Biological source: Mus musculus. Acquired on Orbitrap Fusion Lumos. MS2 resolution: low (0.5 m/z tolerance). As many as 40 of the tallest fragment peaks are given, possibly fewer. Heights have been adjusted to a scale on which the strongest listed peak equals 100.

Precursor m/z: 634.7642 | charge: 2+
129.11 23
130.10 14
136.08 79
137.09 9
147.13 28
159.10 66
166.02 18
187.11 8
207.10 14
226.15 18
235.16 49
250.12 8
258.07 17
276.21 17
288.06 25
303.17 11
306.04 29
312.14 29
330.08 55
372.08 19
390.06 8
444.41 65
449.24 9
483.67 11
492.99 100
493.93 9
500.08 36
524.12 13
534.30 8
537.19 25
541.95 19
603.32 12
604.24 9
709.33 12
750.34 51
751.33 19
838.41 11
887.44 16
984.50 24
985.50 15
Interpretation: SVPHFS(+79.97)EEEK 99%
Chemical formula: C52H78N13O22P | Calculated monoisotopic mass: 1267.5122 Da | Backbone bonds with an ion: 4 of 9 | Protein's organism: Mus musculus | Residues whose order the peaks leave open: S1-V2, P3-S6
Fragment annotation:
129.11 23 y(1)-H2O
130.10 14 ?
136.08 79 ?
137.09 9 ?
147.13 28 y(1)
159.10 66 a(2)
166.02 18 ?
187.11 8 b(2)
207.10 14 ?
226.15 18 ?
235.16 49 ?
250.12 8 ?
258.07 17 ?
276.21 17 y(2)
288.06 25 ?
303.17 11 ?
306.04 29 ?
312.14 29 ?
330.08 55 ?
372.08 19 ?
390.06 8 ?
444.41 65 y(7)-H3PO4²⁺
449.24 9 ?
483.67 11 ?
492.99 100 y(8)-H3PO4²⁺ or y(7)²⁺
493.93 9 ?
500.08 36 ?
524.12 13 ?
534.30 8 y(4)
537.19 25 ?
541.95 19 y(8)²⁺
603.32 12 y(5)-H3PO4
604.24 9 ?
709.33 12 ?
750.34 51 y(6)-H3PO4
751.33 19 y(6)-H3PO4 13C
838.41 11 ?
887.44 16 y(7)-H3PO4
984.50 24 y(8)-H3PO4
985.50 15 ?